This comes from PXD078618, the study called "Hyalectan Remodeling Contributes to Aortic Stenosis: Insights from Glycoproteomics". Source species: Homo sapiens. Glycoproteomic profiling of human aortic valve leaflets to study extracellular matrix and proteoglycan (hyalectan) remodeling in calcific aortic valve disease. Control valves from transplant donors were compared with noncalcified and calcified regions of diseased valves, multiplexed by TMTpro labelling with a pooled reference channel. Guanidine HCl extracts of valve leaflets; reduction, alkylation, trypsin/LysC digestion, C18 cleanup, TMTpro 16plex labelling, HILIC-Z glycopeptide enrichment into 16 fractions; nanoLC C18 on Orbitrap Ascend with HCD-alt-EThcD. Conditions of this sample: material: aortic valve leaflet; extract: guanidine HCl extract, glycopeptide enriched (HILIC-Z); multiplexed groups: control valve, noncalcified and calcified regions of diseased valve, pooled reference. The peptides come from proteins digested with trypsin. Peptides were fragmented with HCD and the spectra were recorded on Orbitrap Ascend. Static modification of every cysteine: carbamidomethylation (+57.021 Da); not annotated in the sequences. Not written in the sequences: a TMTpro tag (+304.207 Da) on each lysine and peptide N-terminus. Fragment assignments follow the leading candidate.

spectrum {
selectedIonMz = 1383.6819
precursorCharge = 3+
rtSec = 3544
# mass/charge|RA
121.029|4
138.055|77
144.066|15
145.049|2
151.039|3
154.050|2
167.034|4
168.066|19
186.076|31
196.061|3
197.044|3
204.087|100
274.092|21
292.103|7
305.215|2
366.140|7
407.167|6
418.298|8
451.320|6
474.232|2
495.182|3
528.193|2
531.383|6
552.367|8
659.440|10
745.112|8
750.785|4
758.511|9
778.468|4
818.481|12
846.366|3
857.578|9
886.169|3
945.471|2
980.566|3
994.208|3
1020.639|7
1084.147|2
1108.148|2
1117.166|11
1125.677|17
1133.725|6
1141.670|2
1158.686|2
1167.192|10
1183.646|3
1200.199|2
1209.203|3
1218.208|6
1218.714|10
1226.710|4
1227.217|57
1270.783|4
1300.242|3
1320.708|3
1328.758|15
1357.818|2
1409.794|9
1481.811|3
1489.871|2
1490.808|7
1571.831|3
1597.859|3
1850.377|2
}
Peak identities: 451.320 (y1) | 552.367 (y2) | 980.566 (y6) | 418.298 (b1) | 531.383 (b2) | 659.440 (b3) | 758.511 (b4) | 857.578 (b5) | 1020.639 (b6) | 1133.725 (b7) | 1270.783 (b8) | 1357.818 (b9) | 138.055 (HexNAc fragment oxonium) | 144.066 (HexNAc fragment oxonium) | 168.066 (HexNAc-2H2O oxonium) | 186.076 (HexNAc-H2O oxonium) | 204.087 (HexNAc oxonium) | 274.092 (NeuAc-H2O oxonium) | 292.103 (NeuAc oxonium) | 366.140 (HexHexNAc oxonium) | 528.193 (Hex2HexNAc oxonium) | 750.785 (Y0+++) | 818.481 (Y1+++) | 886.169 (Y2+++) | 994.208 (Y4+++) | 1125.677 (Y0++) | 1227.217 (Y1++) | 1300.242 (Y1+Fuc++) | 1328.758 (Y2++) | 1409.794 (Y3++) | 1490.808 (Y4++) | 1571.831 (Y5++) | 305.215 (intact tag)
Leading candidate: LLQVVYLHSNN[+1897.6821]ITK picked at isotope +1 [90%]
Explained intensity: 80%
Bond coverage: 11 of 13
Protein: Biglycan (BGN, P21810)
Neutral mass: 4148.024 Da (M+1 peak)
Order not shown by the fragments: N10-I12